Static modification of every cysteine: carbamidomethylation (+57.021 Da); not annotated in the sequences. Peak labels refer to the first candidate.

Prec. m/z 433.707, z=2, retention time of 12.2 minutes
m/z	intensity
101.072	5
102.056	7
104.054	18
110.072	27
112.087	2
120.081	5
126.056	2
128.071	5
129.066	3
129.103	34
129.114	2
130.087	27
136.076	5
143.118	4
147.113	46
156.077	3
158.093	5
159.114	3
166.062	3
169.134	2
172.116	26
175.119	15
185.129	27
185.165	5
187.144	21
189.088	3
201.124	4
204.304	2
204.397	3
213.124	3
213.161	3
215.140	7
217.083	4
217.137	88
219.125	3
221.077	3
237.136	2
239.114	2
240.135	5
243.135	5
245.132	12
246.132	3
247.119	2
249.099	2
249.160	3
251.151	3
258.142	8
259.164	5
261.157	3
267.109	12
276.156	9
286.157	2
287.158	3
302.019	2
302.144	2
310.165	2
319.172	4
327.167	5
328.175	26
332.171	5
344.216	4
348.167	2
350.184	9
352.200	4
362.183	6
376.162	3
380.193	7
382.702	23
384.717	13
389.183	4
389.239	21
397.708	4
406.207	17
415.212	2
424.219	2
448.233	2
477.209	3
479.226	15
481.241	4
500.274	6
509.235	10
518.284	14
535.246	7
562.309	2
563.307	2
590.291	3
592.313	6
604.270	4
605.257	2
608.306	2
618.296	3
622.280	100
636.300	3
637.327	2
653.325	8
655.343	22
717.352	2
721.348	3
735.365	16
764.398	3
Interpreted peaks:
- Imm-E, 102.056
- Imm-M, 104.054
- Imm-R-NH3, 112.087
- Imm-R, 129.114
- y1-NH3, 158.093
- y1, 175.119
- a2, 217.137
- b2, 245.132
- y3-NH3, 302.144
- y3, 319.172
- y4-NH3, 389.183
- y4, 406.207
- y5, 535.246
- y6-H2O, 604.270
- b6, 605.257
- y6, 622.280
- y7-H2O, 717.352
- y7, 735.365
Sequence: MISESGSR, probability 99%
Modified residues: none; Molecular formula: C33H59N11O14S; Explained intensity: 34%; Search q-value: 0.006; Protein: Catenin alpha-3 (CTNNA3, Q9UI47); Location: 737-744; Organism: Homo sapiens; Observed mass: 865.399 Da; Order not shown by the fragments: none

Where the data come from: This one is from Homo sapiens. Sample details: run type: pooled QC; method: Q Exactive HF-X, label-free data-dependent acquisition, unfractionated. Proteins were subjected to digestion with trypsin. How were the ions fragmented? By HCD.